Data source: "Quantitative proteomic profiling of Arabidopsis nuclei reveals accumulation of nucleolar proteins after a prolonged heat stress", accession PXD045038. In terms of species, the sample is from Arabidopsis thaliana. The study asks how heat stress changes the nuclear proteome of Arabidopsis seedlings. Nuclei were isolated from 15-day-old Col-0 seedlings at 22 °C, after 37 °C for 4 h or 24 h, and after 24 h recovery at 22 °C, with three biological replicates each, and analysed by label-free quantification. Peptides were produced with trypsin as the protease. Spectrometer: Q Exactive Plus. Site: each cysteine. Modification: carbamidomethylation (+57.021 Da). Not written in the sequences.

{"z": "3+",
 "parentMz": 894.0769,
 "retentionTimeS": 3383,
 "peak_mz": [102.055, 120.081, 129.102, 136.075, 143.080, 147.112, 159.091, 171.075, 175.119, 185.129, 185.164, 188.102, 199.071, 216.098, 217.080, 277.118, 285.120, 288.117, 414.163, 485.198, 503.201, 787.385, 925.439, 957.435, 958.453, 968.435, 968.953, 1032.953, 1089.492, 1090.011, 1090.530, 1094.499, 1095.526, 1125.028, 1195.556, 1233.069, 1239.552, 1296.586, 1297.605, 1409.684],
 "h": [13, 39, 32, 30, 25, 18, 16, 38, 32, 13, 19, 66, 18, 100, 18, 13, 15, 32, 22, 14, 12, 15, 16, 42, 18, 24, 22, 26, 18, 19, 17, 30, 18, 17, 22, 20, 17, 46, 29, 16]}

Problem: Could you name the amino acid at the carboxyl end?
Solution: Residue: arginine (R).

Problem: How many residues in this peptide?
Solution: Peptide length = 23 residues.

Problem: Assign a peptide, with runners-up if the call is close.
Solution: NTSEALESFEYITTHGNFSFTER (99%)

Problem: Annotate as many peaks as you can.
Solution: 175.119 y1; 957.435 y8; 1094.499 y9; 1195.556 y10; 1296.586 y11; 1409.684 y12; 968.435 y16++; 1032.953 y17++; 1089.492 y18++; 1125.028 y19++; 1233.069 y21++; 216.098 b2; 503.201 b5; 199.071 b2-NH3; 285.120 b3-H2O; 414.163 b4-H2O; 485.198 b5-H2O; 188.102 a2; 185.129 internal AL; 217.080 internal SE; 277.118 internal FE; 288.117 internal SEA; 102.055 imm(E); 120.081 imm(F); 136.075 imm(Y)

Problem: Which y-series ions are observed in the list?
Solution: y1, y8, y9, y10, y11, y12, y16, y17, y18, y19 and y21.